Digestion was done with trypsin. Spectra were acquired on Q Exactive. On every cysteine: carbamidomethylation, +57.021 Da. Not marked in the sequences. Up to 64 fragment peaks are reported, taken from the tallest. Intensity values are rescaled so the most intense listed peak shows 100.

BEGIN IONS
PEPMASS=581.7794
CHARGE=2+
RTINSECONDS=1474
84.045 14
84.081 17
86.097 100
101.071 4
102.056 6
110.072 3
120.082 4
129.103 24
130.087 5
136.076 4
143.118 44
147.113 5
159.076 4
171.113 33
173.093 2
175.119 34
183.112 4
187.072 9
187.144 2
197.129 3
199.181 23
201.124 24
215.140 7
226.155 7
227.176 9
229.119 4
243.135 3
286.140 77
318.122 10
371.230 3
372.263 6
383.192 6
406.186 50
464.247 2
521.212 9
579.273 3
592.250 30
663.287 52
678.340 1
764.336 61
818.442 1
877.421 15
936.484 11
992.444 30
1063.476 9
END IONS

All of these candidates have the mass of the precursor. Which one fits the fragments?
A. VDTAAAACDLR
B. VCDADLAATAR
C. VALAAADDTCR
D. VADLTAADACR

D, namely VADLTAADACR.

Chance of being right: 99%
Marked peaks: 86.097 is immonium L/I, 143.118 is a2, 159.076 is int(AD-CO), 171.113 is b2, 173.093 is int(TA), 175.119 is y1, 187.072 is int(AD), 187.144 is int(LT-CO), 197.129 is int(LT-H2O), 201.124 is int(DL-CO), 215.140 is int(LT), 229.119 is int(DL), 286.140 is b3, 318.122 is y2-NH3, 406.186 is y3, 521.212 is y4, 592.250 is y5, 663.287 is y6, 764.336 is y7, 877.421 is y8, 992.444 is y9, 1063.476 is y10